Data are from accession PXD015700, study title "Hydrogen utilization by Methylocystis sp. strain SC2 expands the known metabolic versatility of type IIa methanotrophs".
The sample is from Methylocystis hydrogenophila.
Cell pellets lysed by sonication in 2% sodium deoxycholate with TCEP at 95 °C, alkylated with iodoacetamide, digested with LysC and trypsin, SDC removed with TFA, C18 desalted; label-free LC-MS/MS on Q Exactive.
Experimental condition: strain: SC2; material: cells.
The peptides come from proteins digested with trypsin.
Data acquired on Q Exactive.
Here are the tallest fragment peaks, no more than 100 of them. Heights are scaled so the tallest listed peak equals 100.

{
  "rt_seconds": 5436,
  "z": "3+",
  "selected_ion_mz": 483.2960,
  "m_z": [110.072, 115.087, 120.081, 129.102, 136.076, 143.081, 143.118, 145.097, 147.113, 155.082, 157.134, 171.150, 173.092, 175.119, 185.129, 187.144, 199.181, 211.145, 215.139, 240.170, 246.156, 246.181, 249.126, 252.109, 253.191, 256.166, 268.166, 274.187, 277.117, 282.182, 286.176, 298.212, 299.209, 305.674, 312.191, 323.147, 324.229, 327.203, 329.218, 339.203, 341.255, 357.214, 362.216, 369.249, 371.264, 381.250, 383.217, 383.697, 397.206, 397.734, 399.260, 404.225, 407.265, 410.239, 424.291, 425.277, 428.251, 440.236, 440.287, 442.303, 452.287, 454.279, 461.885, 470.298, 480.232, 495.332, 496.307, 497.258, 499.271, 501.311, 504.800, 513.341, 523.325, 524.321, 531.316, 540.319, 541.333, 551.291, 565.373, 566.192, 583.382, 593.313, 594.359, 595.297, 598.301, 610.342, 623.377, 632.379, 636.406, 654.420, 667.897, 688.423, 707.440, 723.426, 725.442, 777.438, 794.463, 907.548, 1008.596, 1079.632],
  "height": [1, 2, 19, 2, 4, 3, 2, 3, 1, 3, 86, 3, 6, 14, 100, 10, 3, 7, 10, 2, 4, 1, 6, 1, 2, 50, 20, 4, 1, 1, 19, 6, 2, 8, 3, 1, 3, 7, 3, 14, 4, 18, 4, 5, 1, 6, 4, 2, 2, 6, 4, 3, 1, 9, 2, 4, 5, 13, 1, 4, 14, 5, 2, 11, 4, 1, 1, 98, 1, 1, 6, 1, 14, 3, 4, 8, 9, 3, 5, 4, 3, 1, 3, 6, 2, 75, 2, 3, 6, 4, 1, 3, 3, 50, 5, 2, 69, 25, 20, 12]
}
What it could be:
1) LAALATLALLGGHAR (prob. 99%)
Monoisotopic mass: 1446.8671 Da | Bonds covered: 14 of 14 | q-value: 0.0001 | Observed mass: 1446.866 Da | Order not fixed by the main ion series: none
Peak identities:
- 175.119: y_1+
- 246.156: y_2+
- 383.217: y_3+
- 440.236: y_4+
- 497.258: y_5+
- 610.342: y_6+
- 305.674: y_6++
- 723.426: y_7+
- 362.216: y_7++
- 794.463: y_8+
- 397.734: y_8++
- 907.548: y_9+
- 454.279: y_9++
- 1008.596: y_10+
- 504.800: y_10++
- 1079.632: y_11+
- 540.319: y_11++
- 632.379: y_13++
- 667.897: y_14++
- 185.129: b_2+
- 256.166: b_3+
- 369.249: b_4+
- 440.287: b_5+
- 541.333: b_6+
- 654.420: b_7+
- 480.232: y_5-NH3+
- 593.313: y_6-NH3+
- 777.438: y_8-NH3+
- 531.316: y_11-H2O++
- 623.377: y_13-H2O++
- 523.325: b_6-H2O+
- 636.406: b_7-H2O+
- 707.440: b_8-H2O+
- 157.134: a_2+
- 341.255: a_4+
- 513.341: a_6+
- 115.087: internal AA-CO
- 143.081: internal AA
- 145.097: internal AT-CO
- 155.082: internal AT-H2O
- 173.092: internal AT
- 187.144: internal TL-CO
- 215.139: internal TL
- 252.109: internal GGH
- 268.166: internal LAT-H2O
- 286.176: internal LAT
- 298.212: internal LAL
- 323.147: internal GGHA
- 327.203: internal AALA
- 357.214: internal ALAT
- 399.260: internal LATL
- 110.072: imm. H